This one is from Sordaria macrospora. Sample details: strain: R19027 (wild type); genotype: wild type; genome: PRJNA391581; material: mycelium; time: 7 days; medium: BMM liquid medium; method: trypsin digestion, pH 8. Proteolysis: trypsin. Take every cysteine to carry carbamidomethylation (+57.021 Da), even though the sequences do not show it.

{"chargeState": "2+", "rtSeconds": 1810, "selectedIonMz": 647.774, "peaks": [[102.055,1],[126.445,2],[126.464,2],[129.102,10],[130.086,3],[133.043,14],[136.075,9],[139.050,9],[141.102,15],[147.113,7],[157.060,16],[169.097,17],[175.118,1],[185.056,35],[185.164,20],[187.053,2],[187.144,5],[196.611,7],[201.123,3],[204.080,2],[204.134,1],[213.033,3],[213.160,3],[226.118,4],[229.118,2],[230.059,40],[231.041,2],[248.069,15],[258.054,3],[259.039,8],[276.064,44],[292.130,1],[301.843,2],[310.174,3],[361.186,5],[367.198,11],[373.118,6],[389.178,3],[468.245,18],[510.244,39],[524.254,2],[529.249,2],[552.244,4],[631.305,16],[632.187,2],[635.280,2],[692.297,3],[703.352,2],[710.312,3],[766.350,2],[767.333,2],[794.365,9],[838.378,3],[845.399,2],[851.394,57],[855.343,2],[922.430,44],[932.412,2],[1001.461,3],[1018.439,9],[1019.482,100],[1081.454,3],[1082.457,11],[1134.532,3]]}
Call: CDPAGYYTGYK
How sure: 99%
Mods: only the fixed ones
Formula: C58H79N13O19S
Explained intensity: 67%
Bond coverage: 9 of 10
Species: Sordaria macrospora
Order not fixed by the main ion series: C1-D2
Ion assignments: y1 +K at 147.113; y2 +Y at 310.174; y3 +G at 367.198; y4 +T at 468.245; y5 +Y at 631.305; y6 +Y at 794.365; y7 +G at 851.394; y8 +A at 922.430; y9 +P at 1019.482; y9++ at 510.244; b2 +CD at 276.064; b3 +P at 373.118; y1-H2O at 129.102; y1-NH3 at 130.086; y6-NH3++ at 389.178; y9-H2O at 1001.461; b2-H2O at 258.054; a1 at 133.043; a2 at 248.069; internal-PA-CO at 141.102; internal-PA at 169.097; internal-PAG at 226.118; internal-AGY at 292.130; internal-PAGYY at 552.244; Imm-Y at 136.075